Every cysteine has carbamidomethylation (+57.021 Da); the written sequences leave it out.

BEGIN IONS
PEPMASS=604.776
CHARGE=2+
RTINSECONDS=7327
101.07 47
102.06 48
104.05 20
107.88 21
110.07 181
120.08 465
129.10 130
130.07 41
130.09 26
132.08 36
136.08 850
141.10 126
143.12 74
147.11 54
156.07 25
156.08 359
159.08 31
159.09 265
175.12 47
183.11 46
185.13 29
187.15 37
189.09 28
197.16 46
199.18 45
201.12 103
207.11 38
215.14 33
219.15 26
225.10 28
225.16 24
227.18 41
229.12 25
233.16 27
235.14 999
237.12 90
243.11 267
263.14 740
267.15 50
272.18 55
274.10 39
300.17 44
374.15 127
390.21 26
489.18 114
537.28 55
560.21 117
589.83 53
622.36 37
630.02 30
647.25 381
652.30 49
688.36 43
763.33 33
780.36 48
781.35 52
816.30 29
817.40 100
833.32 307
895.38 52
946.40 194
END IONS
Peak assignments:
mz,ion
156.08,y(1)
243.11,y(2)
374.15,y(3)
489.18,y(4)
560.21,y(5)
647.25,y(6)
833.32,y(7)
946.40,y(8)
263.14,b(2)
225.10,y(2)-H2O
235.14,a(2)
272.18,int(IW-CO)
274.10,int(SAD)
300.17,int(IW)
104.05,immonium M
110.07,immonium H
136.08,immonium Y
159.09,immonium W
Best hit: YVIWSADMSH
Reliability: 99%
Alternatives: nothing close
PTMs: none | Formula: C55H77N13O16S | Share of listed intensity explained: 67% | Cleavages seen: 8 of 9 | Stretches of unproven order: Y1-V2

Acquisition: Sample organism: Homo sapiens. Fragmented by HCD.